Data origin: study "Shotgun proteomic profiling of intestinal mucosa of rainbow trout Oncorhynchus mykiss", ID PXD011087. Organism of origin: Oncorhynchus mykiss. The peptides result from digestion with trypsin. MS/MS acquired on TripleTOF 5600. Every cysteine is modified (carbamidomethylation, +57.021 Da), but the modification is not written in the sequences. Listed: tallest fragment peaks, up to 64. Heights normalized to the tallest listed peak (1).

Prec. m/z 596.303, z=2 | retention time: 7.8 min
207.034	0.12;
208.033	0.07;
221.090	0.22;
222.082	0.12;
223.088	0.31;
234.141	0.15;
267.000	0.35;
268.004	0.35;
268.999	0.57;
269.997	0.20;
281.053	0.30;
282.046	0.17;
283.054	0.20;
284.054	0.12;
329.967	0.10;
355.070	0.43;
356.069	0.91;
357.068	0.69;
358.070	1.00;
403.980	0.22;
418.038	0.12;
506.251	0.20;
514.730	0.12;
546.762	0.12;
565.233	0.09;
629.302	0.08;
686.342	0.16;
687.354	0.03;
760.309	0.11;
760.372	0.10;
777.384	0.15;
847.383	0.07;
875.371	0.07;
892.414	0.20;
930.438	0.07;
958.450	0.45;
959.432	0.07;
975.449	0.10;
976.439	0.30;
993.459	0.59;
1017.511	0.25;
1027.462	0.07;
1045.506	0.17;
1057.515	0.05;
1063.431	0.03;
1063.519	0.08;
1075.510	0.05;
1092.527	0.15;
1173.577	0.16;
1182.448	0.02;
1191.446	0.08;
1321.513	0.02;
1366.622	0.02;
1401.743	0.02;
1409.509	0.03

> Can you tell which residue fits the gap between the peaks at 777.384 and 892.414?
They sit 115.030 apart, and that matches aspartate (D) (residue mass 115.027).

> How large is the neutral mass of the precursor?
1190.591 Da, i.e. (m/z − 1.00728) × 2.

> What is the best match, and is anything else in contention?
VVTDRDTGNSK
Confidence in the match: secure, 99%

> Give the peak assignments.
  234.141 y2
  506.251 y5
  514.730 b10-17^2+
  546.762 y10^2+
  686.342 b6
  760.372 y7-17
  777.384 y7
  875.371 y8-17
  892.414 y8
  958.450 b9
  975.449 y9-18
  976.439 y9-17
  993.459 y9
  1027.462 b10-18
  1045.506 b10
  1075.510 y10-17
  1092.527 y10

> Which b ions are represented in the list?
b6, b9 and b10.

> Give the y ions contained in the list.
y2, y5, y7, y8, y9 and y10.

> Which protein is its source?
Nucleolin (GSONMT00018656001, A0A060XSE1), residues 530 to 540; it is shared, with other genes numbering 1.